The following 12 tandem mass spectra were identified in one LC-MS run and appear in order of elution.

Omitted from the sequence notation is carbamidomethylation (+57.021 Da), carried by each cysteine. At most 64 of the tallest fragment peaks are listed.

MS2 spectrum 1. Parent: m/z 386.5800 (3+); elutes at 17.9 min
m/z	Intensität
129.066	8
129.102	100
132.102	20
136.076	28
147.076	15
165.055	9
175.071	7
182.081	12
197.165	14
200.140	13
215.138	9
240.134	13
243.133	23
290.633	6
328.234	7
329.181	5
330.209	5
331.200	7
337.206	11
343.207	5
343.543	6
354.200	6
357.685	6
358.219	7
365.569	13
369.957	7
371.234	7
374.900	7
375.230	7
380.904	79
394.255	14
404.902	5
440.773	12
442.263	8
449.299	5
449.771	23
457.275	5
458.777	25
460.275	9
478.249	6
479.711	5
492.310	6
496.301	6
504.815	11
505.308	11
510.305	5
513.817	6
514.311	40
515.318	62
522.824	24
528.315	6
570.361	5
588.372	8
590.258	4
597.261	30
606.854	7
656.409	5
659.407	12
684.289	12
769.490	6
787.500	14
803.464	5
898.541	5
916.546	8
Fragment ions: 132.10 y1, 460.28 y4, 588.37 y5, 659.41 y6, 330.21 y6²⁺, 787.50 y7, 394.26 y7²⁺, 916.55 y8, 458.78 y8²⁺, 515.32 y9²⁺, 371.23 b3, 570.36 b5, 769.49 b7, 449.30 b8²⁺, 513.82 b9²⁺, 243.13 y2-H2O, 442.26 y4-H2O, 898.54 y8-H2O, 449.77 y8-H2O²⁺, 354.20 b3-NH3, 504.82 b9-H2O²⁺, 505.31 b9-NH3²⁺, 380.90 precursor-NH3³⁺, 200.14 internal-KA, 328.23 internal-KAK, 329.18 internal-EKA, 457.28 internal-EKAK
Peptide: KLEKAKAKEL, 99%

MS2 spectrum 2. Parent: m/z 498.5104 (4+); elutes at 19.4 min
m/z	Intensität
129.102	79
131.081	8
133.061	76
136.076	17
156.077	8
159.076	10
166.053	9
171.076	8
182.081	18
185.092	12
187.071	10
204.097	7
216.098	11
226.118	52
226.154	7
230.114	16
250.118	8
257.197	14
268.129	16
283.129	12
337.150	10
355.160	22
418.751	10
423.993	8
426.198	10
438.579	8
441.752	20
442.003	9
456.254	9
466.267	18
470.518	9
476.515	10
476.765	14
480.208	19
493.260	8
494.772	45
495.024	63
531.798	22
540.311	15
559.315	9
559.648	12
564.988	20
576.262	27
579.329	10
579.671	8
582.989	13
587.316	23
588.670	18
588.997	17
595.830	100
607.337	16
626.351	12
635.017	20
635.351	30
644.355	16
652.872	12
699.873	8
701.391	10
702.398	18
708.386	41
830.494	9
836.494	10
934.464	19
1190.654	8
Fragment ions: 133.06 y1, 204.10 y2, 576.26 y6, 257.20 b2, 129.10 b2²⁺, 836.49 b7, 418.75 b7²⁺, 531.80 b9²⁺, 1190.65 b10, 595.83 b10²⁺, 644.36 b11²⁺, 708.39 b12²⁺, 187.07 y2-NH3, 587.32 b10-NH3²⁺, 635.35 b11-H2O²⁺, 699.87 b12-NH3²⁺, 337.15 internal-EPQ-H2O, 355.16 internal-EPQ
Peptide: KKPKEPQPEQPQPSTSAN, 90%

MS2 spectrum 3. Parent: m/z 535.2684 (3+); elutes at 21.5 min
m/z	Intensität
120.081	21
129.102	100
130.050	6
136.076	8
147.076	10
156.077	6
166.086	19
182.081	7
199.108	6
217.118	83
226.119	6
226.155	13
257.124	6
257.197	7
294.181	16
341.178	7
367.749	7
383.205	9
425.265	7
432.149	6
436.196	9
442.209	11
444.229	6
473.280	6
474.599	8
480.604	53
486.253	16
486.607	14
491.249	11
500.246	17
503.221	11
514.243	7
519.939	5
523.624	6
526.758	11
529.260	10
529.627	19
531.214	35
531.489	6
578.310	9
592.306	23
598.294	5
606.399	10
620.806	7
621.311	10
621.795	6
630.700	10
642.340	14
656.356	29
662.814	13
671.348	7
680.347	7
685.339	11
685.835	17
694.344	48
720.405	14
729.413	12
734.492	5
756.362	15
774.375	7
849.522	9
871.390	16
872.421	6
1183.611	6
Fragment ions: 217.12 y2, 383.21 b3, 514.24 b4, 642.34 b5, 872.42 b7, 694.34 b12²⁺, 199.11 y2-H2O, 621.31 b10-H2O²⁺, 621.80 b10-NH3²⁺, 685.34 b12-H2O²⁺, 685.84 b12-NH3²⁺, 486.25 a4, 529.26 precursor-H2O³⁺, 226.12 internal-GAP, 257.12 internal-QGA
Peptide: RPEMKTEMKQGAPT, 90%

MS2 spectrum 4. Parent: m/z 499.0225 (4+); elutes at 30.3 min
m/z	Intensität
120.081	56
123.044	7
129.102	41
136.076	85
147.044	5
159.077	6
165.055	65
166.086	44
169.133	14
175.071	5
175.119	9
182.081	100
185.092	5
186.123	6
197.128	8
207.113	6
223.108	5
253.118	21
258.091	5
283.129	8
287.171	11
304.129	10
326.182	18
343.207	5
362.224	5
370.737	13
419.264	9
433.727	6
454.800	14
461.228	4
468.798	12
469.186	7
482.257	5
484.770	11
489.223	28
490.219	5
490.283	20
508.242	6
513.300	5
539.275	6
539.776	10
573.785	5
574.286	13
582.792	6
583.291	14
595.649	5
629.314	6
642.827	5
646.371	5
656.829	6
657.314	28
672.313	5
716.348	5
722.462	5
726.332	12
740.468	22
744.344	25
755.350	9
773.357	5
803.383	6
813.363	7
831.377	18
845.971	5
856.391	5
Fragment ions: 182.08 y1, 283.13 y2, 740.47 b7, 370.74 b7²⁺, 419.26 b8²⁺, 468.80 b9²⁺, 722.46 b7-H2O, 362.22 b7-NH3²⁺, 845.97 b17-H2O²⁺, 287.17 internal-TGK, 136.08 imm. Y
Peptide: KVGKVIDPVTGKPCAGTTY as its M+2 isotope, 90%

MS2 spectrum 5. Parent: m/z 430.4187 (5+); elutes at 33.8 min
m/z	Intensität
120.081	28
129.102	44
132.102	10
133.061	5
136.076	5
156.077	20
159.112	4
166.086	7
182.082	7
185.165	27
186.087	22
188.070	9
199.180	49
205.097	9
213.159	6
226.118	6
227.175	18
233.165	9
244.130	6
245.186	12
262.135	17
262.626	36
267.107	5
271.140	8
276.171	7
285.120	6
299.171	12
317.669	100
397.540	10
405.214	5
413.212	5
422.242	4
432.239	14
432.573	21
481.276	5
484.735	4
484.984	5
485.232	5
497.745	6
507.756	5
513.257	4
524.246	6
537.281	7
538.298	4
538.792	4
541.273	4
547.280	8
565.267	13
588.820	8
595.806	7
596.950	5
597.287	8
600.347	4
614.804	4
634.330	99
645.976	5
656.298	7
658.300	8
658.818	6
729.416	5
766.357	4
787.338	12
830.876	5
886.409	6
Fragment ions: 156.08 y1, 285.12 y2, 413.21 y3, 541.27 y4, 271.14 y4²⁺, 656.30 y5, 787.34 y6, 886.41 y7, 507.76 y8²⁺, 565.27 y9²⁺, 614.80 y10²⁺, 766.36 y13²⁺, 830.88 y14²⁺, 596.95 y15³⁺, 645.98 y16³⁺, 213.16 b2, 267.11 y2-H2O, 524.25 y4-NH3, 262.14 y4-H2O²⁺, 262.63 y4-NH3²⁺, 185.17 a2, 405.21 internal-FKE, 120.08 imm. F, 597.29 y15³⁺ 13C
Peptide: VLFKESESVDKVMDQKEH, 99%

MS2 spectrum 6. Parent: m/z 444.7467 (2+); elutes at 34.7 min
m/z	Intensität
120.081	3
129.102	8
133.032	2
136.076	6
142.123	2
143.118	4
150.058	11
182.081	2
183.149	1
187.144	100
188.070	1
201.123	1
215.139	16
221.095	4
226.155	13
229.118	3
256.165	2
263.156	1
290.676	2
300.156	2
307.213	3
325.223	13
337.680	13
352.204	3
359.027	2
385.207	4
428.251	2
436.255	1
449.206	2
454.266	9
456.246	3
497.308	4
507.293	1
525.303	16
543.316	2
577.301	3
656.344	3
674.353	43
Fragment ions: 150.06 y1, 221.10 y2, 449.21 y4, 577.30 y5, 674.35 y6, 337.68 y6²⁺, 215.14 b2, 656.34 y6-H2O, 187.14 a2, 201.12 internal-VE-CO, 226.16 internal-PK, 229.12 internal-VE, 300.16 internal-VEA, 325.22 internal-PKV, 428.25 internal-KVEA, 454.27 internal-PKVE, 525.30 internal-PKVEA
Peptide: TLPKVEAM, 99%

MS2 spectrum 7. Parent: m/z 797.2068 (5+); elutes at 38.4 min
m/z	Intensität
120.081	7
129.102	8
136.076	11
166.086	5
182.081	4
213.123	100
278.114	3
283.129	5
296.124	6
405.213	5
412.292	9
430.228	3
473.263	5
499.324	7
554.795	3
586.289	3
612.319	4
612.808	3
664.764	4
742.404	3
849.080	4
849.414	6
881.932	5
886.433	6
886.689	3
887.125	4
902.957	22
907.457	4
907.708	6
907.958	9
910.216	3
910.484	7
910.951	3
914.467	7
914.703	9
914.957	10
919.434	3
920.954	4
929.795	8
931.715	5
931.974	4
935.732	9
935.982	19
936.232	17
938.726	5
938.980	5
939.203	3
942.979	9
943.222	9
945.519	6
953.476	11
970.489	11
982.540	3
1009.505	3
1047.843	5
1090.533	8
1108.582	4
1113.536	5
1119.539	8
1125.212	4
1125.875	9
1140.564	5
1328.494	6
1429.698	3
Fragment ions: 213.12 y2, 982.54 b9, 920.95 b16²⁺, 970.49 b17²⁺, 1140.56 b20²⁺, 849.08 b22³⁺, 929.80 b24³⁺, 1429.70 b25²⁺, 953.48 b25³⁺, 1009.51 b27³⁺, 1047.84 b28³⁺, 1090.53 b29³⁺, 1119.54 b30³⁺, 412.29 internal-KGLL, 849.41 b22³⁺ 13C
Peptide: SVRPQTALEENETQKEVPQDQHLEAPADQSKGLLPP as its M+2 isotope, 90%

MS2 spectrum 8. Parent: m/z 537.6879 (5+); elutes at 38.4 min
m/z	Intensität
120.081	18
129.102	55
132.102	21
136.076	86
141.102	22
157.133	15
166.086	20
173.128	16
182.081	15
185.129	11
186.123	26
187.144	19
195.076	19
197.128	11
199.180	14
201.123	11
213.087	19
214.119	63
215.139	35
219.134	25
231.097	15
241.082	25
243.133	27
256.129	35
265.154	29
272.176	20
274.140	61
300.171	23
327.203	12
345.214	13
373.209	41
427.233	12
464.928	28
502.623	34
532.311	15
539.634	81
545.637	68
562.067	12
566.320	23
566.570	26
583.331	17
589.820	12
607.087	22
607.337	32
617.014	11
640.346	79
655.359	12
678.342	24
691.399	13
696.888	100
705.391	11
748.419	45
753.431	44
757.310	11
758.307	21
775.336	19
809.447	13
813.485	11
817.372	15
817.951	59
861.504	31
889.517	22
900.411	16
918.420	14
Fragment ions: 166.09 y1, 532.31 y9²⁺, 589.82 y10²⁺, 640.35 y11²⁺, 427.23 y11³⁺, 696.89 y12²⁺, 464.93 y12³⁺, 753.43 y13²⁺, 502.62 y13³⁺, 817.95 y14²⁺, 545.64 y14³⁺, 583.33 y15³⁺, 617.01 y16³⁺, 655.36 y17³⁺, 241.08 b2-H2O, 817.37 b7-H2O, 918.42 b8-H2O, 231.10 a2, 186.12 internal-GK, 187.14 internal-TI-CO, 197.13 internal-TI-H2O, 215.14 internal-TI, 243.13 internal-IE, 120.08 imm. F, 136.08 imm. Y
Peptide: EEYGKIDTIEIITDRQSGKKRGF as its M+1 isotope, 90%

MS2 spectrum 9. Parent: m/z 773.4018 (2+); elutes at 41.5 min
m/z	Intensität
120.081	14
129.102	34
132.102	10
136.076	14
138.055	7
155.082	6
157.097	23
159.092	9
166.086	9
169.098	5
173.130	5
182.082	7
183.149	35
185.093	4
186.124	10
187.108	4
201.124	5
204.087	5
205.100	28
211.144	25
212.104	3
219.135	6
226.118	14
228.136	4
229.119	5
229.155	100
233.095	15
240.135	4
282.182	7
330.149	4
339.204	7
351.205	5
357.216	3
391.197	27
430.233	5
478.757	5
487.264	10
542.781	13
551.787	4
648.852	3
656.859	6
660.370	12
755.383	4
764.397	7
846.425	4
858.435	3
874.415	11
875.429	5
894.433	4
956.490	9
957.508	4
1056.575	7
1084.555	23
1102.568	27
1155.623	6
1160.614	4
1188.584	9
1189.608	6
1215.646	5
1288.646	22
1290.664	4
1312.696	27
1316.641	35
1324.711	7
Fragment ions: 132.10 y1, 229.16 y2, 357.22 y3, 1102.57 y10, 551.79 y10²⁺, 1215.65 y11, 1312.70 y12, 656.86 y12²⁺, 233.10 b2, 330.15 b3, 430.23 b7²⁺, 1188.58 b11, 1316.64 b12, 211.14 y2-H2O, 339.20 y3-H2O, 1084.56 y10-H2O, 542.78 y10-H2O²⁺, 205.10 a2, 1288.65 a12, 764.40 precursor-NH3²⁺, 226.12 internal-QP, 136.08 imm. Y
Peptide: TMPLPRYGSGQQPL as its M+1 isotope, 99%

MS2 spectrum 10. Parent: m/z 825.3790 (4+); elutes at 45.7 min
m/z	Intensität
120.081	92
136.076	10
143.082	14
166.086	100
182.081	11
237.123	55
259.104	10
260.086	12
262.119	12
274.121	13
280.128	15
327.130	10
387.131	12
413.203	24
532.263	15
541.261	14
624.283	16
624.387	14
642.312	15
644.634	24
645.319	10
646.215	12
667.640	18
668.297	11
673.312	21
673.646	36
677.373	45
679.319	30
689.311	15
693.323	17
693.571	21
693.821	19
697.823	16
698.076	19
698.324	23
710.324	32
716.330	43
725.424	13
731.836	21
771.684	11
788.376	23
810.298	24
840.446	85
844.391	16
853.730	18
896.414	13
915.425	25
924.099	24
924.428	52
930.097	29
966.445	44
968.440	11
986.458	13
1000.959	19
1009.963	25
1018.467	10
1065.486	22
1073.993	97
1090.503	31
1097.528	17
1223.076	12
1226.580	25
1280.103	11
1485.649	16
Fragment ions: 166.09 y1, 237.12 y2, 968.44 y9, 280.13 b5²⁺, 731.84 b12²⁺, 788.38 b13²⁺, 966.45 b17²⁺, 644.63 b17³⁺, 1009.96 b18²⁺, 673.65 b18³⁺, 1073.99 b19²⁺, 716.33 b19³⁺, 1280.10 b23²⁺, 853.73 b23³⁺, 698.32 b6-NH3, 1000.96 b18-H2O²⁺, 1065.49 b19-NH3²⁺, 143.08 internal-AA, 260.09 internal-SGD, 274.12 internal-MAA, 413.20 internal-DLPS, 120.08 imm. F, 136.08 imm. Y
Peptide: NNDKSRDYTRPDLPSGDSQPSLDQ[Deamidated]TMAAAF, 85%

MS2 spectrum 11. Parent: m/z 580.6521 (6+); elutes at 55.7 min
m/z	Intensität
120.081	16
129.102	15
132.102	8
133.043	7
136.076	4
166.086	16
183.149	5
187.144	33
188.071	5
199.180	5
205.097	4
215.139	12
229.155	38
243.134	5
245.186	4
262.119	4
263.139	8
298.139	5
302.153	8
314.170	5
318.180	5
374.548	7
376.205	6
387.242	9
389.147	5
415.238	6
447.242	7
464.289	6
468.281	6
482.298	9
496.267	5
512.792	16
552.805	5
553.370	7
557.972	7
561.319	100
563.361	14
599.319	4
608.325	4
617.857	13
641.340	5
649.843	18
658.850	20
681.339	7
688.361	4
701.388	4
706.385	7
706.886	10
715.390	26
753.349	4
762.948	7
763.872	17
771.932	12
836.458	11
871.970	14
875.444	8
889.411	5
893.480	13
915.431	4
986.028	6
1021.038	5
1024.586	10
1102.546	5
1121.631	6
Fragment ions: 132.10 y1, 229.16 y2, 1024.59 y9, 512.79 y9²⁺, 1121.63 y10, 561.32 y10²⁺, 374.55 y10³⁺, 617.86 y11²⁺, 608.33 b12²⁺, 658.85 b13²⁺, 715.39 b14²⁺, 771.93 b15²⁺, 836.46 b16²⁺, 557.97 b16³⁺, 871.97 b17²⁺, 986.03 b19²⁺, 552.81 y10-NH3²⁺, 599.32 b12-H2O²⁺, 649.84 b13-H2O²⁺, 706.39 b14-H2O²⁺, 187.14 internal-TL-CO, 215.14 internal-TL, 243.13 internal-LE, 314.17 internal-LEA, 389.15 internal-LDC, 133.04 imm. C(cam), 706.89 b14-H2O²⁺ 13C
Peptide: KVTRKDGNASGTTLLEALDCILPPTRPTDKPL as its M+1 isotope, 90%

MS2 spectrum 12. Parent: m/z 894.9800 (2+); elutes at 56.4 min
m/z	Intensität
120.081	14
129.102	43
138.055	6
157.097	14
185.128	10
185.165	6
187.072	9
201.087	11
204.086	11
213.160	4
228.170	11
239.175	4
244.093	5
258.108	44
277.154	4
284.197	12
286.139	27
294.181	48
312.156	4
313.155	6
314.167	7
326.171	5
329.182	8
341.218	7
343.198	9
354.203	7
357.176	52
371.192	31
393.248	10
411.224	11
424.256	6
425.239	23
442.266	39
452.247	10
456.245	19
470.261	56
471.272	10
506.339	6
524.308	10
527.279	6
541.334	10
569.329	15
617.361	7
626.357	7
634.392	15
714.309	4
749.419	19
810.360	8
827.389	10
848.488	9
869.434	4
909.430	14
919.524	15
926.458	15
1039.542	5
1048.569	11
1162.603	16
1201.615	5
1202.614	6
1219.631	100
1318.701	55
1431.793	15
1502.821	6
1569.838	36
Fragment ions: 294.18 y2, 393.25 y3, 506.34 y4, 634.39 y5, 749.42 y6, 848.49 y7, 919.52 y8, 1048.57 y9, 1162.60 y10, 1219.63 y11, 1318.70 y12, 1431.79 y13, 1502.82 y14, 157.10 b2, 286.14 b3, 357.18 b4, 470.26 b5, 569.33 b6, 626.36 b7, 869.43 b9, 1039.54 b11, 277.15 y2-NH3, 617.36 y5-NH3, 1201.62 y11-H2O, 1202.61 y11-NH3, 452.25 b5-H2O, 129.10 a2, 329.18 a4, 442.27 a5, 541.33 a6, 185.13 internal-AL, 185.17 internal-LV-CO, 187.07 internal-GE, 201.09 internal-EA, 213.16 internal-LV, 228.17 internal-VK, 244.09 internal-NE, 258.11 internal-GEA, 284.20 internal-ALV, 341.22 internal-QLV, 371.19 internal-GEAL, 456.25 internal-VDQL, 120.08 imm. F
Peptide: VGEALVGNEAVDQLVKF as its M+1 isotope, 99%

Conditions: Taxonomy: Homo sapiens. The study asks whether arginines in the RG-rich regions of the human RNA-binding protein PRRC2B are methylated. HA-tagged PRRC2B was immunoprecipitated from transfected HEK 293T cells, digested with chymotrypsin and analysed by LC-MS/MS to map methylated arginines. The sample: strain: HEK 293T; extract: chymotrypsin digest. The protein sample was treated with chymotrypsin for digestion. MS2 spectra: HCD, acquired on Q Exactive.